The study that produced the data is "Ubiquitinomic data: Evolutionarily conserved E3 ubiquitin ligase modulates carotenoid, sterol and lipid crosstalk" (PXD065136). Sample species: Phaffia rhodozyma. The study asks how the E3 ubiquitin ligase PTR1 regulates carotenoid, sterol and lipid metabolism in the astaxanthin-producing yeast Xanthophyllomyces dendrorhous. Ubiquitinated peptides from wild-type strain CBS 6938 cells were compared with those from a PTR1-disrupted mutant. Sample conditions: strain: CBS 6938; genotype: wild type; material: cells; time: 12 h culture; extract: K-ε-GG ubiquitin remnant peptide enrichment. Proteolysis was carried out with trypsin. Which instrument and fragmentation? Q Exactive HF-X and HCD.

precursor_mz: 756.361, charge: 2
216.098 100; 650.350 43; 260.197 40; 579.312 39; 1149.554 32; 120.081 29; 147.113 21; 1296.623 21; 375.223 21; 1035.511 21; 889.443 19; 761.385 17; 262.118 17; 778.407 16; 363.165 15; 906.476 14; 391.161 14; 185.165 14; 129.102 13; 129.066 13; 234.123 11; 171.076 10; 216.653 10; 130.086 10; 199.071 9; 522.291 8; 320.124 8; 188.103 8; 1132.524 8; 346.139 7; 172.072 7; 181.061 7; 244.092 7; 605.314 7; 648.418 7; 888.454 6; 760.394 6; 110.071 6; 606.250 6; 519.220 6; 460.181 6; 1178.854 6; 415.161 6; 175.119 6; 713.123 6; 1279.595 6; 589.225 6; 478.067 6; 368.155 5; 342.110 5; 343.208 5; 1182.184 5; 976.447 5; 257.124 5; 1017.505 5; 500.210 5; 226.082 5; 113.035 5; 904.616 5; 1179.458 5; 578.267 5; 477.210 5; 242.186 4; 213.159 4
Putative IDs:
#1 TNFNEQQAGFDLK: 99%
Modified residues: none
Chemical formula: C66H98N18O23
Calculated monoisotopic mass: 1510.7052 Da
Share of listed intensity explained: 82%
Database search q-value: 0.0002
Protein's organism: Phaffia rhodozyma
Ion assignments: immonium F = 120.081; int. AG = 129.066; y1-H2O = 129.102; y1-NH3 = 130.086; y1 = 147.113; a2 = 188.103; b2-NH3 = 199.071; b2 = 216.098; int. NE-H2O = 226.082; int. NF-CO = 234.123; y2-H2O = 242.186; int. NE = 244.092; int. QQ = 257.124; y2 = 260.197; int. NF = 262.118; int. GFD = 320.124; b3-NH3 = 346.139; b3 = 363.165; y3 = 375.223; int. FNE = 391.161; b4-NH3 = 460.181; b4 = 477.210; int. NEQQ = 500.210; int. FNEQ = 519.220; y4 = 522.291; y5 = 579.312; b5-NH3 = 589.225; b5 = 606.250; y6 = 650.350; y7-H2O = 760.394; y7-NH3 = 761.385; y7 = 778.407; y8-H2O = 888.454; y8-NH3 = 889.443; y8 = 906.476; y9-H2O = 1017.505; y9 = 1035.511; y10-NH3 = 1132.524; y10 = 1149.554; y11-NH3 = 1279.595; y11 = 1296.623